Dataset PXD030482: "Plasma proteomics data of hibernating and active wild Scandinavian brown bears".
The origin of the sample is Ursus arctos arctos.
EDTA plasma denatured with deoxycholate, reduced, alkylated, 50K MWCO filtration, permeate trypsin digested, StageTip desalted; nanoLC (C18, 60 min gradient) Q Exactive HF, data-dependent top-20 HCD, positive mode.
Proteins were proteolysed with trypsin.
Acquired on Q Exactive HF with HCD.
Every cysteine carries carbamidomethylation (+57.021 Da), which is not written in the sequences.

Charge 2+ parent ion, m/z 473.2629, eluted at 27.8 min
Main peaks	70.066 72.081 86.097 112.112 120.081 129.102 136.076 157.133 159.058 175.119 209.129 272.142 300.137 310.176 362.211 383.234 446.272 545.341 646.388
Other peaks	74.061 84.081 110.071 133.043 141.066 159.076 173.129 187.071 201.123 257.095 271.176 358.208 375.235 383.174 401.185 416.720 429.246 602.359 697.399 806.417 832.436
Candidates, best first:
- (+26)-LCTVASLR, 0.90
Mods: an acetaldehyde adduct on the N-terminus; Theoretical neutral mass: 944.5113 Da; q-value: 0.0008; Observed mass: 944.511 Da
Fragment annotation:
- immonium V, 72.081
- immonium T, 74.061
- immonium L/I, 86.097
- a1, 112.112
- immonium C(cam), 133.043
- internal-AS-H2O, 141.066
- internal-AS, 159.076
- internal-TV-CO, 173.129
- y1, 175.119
- internal-TV, 201.123
- y2-NH3, 271.176
- a2, 272.142
- b2, 300.137
- y3-NH3, 358.208
- y3, 375.235
- b3-H2O, 383.174
- b3, 401.185
- y4-NH3, 429.246
- y4, 446.272
- y5, 545.341
- y6, 646.388
- y7, 806.417